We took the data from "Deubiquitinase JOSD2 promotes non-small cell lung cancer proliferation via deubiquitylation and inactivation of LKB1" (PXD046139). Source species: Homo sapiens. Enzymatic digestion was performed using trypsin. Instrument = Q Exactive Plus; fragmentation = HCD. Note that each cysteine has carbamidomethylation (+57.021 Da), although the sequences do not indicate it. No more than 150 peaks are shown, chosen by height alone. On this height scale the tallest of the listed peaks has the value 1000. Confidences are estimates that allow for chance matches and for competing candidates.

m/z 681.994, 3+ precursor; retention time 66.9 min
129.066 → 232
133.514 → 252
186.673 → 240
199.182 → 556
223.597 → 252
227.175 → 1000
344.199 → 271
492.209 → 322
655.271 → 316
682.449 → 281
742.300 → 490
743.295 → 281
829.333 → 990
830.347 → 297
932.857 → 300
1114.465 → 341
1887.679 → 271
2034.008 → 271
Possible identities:
1. IIVPFVTCGDLSSYDSDR (probable, 90%)
Monoisotopic mass: 2042.9619 Da; Share of listed intensity explained: 62%; From protein: tRNA (cytidine(32)/guanosine(34)-2'-O)-methyltransferase (FTSJ1, Q9UET6); Location: 231-248; Protein's organism: Homo sapiens; Neutral mass: 2042.960 Da; Order not fixed by the main ion series: V3-C8, G9-L11, D15-R18
Assignments: 199.18 (a2) | 227.18 (b2) | 344.20 (int VPF) | 492.21 (y4) | 655.27 (y5) | 742.30 (y6) | 829.33 (y7) | 1114.47 (y10)